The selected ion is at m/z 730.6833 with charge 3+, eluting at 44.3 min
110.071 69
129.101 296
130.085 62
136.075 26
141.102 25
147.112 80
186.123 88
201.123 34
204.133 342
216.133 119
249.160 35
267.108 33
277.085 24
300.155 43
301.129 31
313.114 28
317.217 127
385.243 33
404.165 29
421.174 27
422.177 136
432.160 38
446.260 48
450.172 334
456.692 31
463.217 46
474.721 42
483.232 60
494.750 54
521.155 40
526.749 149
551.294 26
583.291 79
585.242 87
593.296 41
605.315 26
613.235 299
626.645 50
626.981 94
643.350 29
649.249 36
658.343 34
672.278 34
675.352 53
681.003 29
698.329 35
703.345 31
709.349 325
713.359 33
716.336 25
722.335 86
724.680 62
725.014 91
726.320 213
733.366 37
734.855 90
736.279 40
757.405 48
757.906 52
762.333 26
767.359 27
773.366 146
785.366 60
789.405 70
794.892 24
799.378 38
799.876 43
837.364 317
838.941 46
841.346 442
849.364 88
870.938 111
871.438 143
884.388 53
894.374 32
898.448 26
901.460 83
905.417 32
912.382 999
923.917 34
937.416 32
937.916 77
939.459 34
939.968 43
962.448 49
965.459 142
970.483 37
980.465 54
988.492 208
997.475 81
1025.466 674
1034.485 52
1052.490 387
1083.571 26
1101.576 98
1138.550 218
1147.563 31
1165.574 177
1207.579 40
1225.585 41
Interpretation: GN(-nh3)GTHYIDAILSKDEM(ox)EIGK
Estimated confidence: 70%
Neutral mass: 2189.028 Da
Assigned peaks:
b9+: 912.382
b10+: 1025.466
b8+: 841.346
y9+: 1052.490
y2+: 204.133
b5+: 450.172
precursor-CH4SO+++: 709.349
y7+: 837.364
b6+: 613.235
y1-H2O+: 129.101
b11+: 1138.550
b7+: 726.320
y9-CH4SO+: 988.492
y10+: 1165.574
y9++: 526.749
y7-CH4SO+: 773.366
y15++ iso1: 871.438
y8+: 965.459
a5+: 422.177
y3+: 317.217
int. SK: 216.133
y15++: 870.938
y10-CH4SO+: 1101.576
precursor-NH3+++: 725.014
b14++: 734.855
y2-H2O+: 186.123
a6+: 585.242
y6+: 722.335
y8-CH4SO+: 901.460
a10+: 997.475
y1+: 147.112
y10++: 583.291
y14++: 789.405
immonium H: 110.071
y1-NH3+: 130.085
precursor-H2O+++: 724.680
y8++: 483.232
y9-CH4SO++: 494.750
y12++: 675.352
a9+: 884.388
y9-H2O+: 1034.485
y14-CH4SO++ iso1: 757.906
y4+: 446.260
y14-CH4SO++: 757.405
y15-CH4SO++: 838.941
int. YIDA: 463.217
y16++ iso1: 939.968
int. IDA: 300.155
b15++ iso1: 799.876
y8-NH3++: 474.721
y5+: 593.296
b12+: 1225.585
int. DEM(ox)E: 521.155
b12-H2O+: 1207.579
b15++: 799.378
b5-H2O+: 432.160
a7+: 698.329
y6-CH4SO+: 658.343
int. LS: 201.123
y16++: 939.459
int. AILS: 385.243
b17++: 937.416
b9-H2O+: 894.374
b9++: 456.692
int. HY: 301.129
y10-H2O+: 1147.563
y12-CH4SO++: 643.350
b4+: 313.114
b8++: 421.174
immonium Y: 136.075
y10-CH4SO++: 551.294
int. EM(ox): 277.085

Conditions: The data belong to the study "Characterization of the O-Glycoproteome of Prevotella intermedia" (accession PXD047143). Origin (species): Prevotella intermedia ATCC 25611 = DSM 20706. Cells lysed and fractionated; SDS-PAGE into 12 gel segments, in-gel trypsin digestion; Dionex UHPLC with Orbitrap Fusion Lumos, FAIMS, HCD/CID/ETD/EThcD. Recorded for this sample: strain: ATCC 25611. The proteins underwent trypsin digestion. Data acquired on Orbitrap Fusion Lumos.